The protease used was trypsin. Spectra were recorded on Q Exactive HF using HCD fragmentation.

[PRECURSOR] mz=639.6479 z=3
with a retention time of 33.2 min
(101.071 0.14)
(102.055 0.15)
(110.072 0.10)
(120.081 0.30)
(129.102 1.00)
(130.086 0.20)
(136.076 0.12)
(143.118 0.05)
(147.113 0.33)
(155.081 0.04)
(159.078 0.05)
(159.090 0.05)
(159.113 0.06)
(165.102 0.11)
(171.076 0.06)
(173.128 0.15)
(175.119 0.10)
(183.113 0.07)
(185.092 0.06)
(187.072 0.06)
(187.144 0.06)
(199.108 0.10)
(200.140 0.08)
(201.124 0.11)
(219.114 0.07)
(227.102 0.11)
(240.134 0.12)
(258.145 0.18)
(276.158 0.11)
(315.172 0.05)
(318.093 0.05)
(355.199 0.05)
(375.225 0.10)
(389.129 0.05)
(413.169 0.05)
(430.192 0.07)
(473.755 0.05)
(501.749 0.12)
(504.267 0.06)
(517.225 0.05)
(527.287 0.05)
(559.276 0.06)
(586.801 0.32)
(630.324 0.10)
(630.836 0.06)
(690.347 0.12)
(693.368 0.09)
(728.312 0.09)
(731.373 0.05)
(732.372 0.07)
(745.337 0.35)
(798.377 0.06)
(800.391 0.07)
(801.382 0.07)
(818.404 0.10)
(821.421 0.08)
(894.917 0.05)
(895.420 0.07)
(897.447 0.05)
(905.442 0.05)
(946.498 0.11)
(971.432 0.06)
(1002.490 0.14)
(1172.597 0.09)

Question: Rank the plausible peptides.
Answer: KADDSIDPEKQWEVEK, 0.99

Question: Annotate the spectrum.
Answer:
101.071: imm. Q
102.055: imm. E
129.102: y1-H2O
130.086: y1-NH3
147.113: y1
159.078: int(AD-CO)
159.090: imm. W
173.128: int(SI-CO)
183.113: b2-NH3
187.072: int(AD)
199.108: int(PE-CO)
200.140: b2
201.124: int(SI)
227.102: int(PE)
258.145: y2-H2O
276.158: y2
318.093: int(DDS)
355.199: int(PEK)
375.225: y3
389.129: int(ADDS)
413.169: b4-NH3
430.192: b4
473.755: y7²⁺
504.267: y4
517.225: b5
586.801: y9²⁺
690.347: y5
728.312: b7-NH3
745.337: b7
798.377: int(PEKQWE)
800.391: y6-H2O
801.382: y6-NH3
818.404: y6
894.917: y15²⁺
895.420: y15²⁺ iso1
946.498: y7
971.432: b9
1172.597: y9

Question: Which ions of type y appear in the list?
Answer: y1, y2, y3, y4, y5, y6, y7, y9 and y15.